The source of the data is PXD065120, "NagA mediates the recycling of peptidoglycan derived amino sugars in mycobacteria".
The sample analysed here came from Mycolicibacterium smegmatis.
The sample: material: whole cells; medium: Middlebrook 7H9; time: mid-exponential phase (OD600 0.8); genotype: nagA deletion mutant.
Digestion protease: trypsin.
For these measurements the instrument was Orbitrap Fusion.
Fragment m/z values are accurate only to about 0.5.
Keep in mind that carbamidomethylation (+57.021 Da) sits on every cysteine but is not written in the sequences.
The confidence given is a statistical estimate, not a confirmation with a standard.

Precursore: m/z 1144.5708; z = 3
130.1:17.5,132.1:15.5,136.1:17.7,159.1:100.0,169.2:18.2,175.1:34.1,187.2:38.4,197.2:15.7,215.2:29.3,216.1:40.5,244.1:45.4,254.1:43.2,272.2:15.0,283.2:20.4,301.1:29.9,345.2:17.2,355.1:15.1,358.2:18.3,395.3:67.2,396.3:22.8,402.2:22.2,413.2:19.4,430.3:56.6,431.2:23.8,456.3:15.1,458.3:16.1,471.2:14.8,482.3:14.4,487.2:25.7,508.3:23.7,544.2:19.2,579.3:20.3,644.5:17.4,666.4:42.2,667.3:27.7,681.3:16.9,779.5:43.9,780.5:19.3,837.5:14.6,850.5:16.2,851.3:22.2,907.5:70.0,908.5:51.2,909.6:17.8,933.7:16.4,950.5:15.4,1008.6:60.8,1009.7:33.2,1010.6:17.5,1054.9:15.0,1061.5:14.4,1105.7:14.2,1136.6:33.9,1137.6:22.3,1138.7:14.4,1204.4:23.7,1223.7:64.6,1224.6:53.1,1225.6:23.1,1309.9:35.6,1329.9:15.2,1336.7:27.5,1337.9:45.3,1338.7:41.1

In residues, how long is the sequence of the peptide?
A total of 33 residues.

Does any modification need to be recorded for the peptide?
No, there is none to report.

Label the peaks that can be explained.
mz,ion
175.1,y1 +R
395.3,y3 +GY
508.3,y4 +I
579.3,y5 +A
666.4,y6 +S
779.5,y7 +L
850.5,y8 +A
907.5,y9 +G
1008.6,y10 +T
1136.6,y11 +Q
1223.7,y12 +S
1336.7,y13 +L
1337.9,y26^2
215.2,b2 +IT
272.2,b3 +G
458.3,b4 +W
197.2,b2-H2O
187.2,a2
244.1,a3
430.3,a4
136.1,imm(Y)
159.1,imm(W)
396.3,y3 M+1
780.5,y7 M+1
908.5,y9 M+1
1009.7,y10 M+1
1137.6,y11 M+1

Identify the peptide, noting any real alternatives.
- ITGWGQDGPLAQTAGHDINYLSQTGALSAIGYR (99%)

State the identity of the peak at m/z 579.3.
m/z 579.3 is labelled y5, which refers to the last 5 residues (AIGYR), charge 1+.

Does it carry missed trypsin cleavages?
Missed cleavages: none.

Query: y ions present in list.
y1, y3, y4, y5, y6, y7, y8, y9, y10, y11, y12, y13 and y26.

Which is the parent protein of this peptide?
Alpha-methylacyl-CoA racemase (far, I7G8P8), residues 113 to 145.